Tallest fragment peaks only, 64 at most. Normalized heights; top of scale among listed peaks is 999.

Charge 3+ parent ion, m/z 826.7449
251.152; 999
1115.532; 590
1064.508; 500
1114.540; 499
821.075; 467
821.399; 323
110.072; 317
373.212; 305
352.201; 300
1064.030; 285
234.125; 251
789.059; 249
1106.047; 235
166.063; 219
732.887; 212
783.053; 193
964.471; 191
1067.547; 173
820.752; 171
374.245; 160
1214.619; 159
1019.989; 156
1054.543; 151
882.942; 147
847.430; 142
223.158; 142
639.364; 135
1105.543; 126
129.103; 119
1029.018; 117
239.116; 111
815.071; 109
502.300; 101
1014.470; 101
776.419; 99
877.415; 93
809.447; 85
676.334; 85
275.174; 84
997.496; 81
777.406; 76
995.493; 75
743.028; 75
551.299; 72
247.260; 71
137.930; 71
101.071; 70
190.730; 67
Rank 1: LHTAQYAGGDLHFYQHHQVGAK
Match confidence: confident, 99%
Modifications: none | Backbone bonds with an ion: 14 of 21 | Precursor neutral mass: 2477.213 Da | Order taken from the database: L1-H2, A4-Q5, G8-D10, Y14-Q15, G20-K22
Labelled peaks: imm. Q at 101.071; imm. H at 110.072; y1-H2O at 129.103; a2 at 223.158; int(HT) at 239.116; b2 at 251.152; y3 at 275.174; b3 at 352.201; y4 at 374.245; y5 at 502.300; b5 at 551.299; y6 at 639.364; y11++ at 676.334; y12++ at 732.887; y7 at 776.419; precursor-H2O+++ at 820.752; precursor-NH3+++ at 821.075; y15++ at 847.430; y16++ at 882.942; y17++ at 964.471; b10 at 1014.470; y18-NH3++ at 1019.989; y19++ at 1064.030; y9 at 1067.547; y20-H2O++ at 1105.543; y20-NH3++ at 1106.047; y20++ at 1114.540; y10 at 1214.619

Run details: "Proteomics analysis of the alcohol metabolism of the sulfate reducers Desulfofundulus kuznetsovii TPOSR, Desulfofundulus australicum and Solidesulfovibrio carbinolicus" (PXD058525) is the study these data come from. Conditions of this sample: material: cells; genotype: wild type; treatment: electron donor: methanol; dose: 20 mM; medium: sulfate basal medium with cobalt and vitamin B12; time: mid-exponential phase. Digest: trypsin. Peptides were fragmented with HCD and the spectra were recorded on Orbitrap Exploris 480.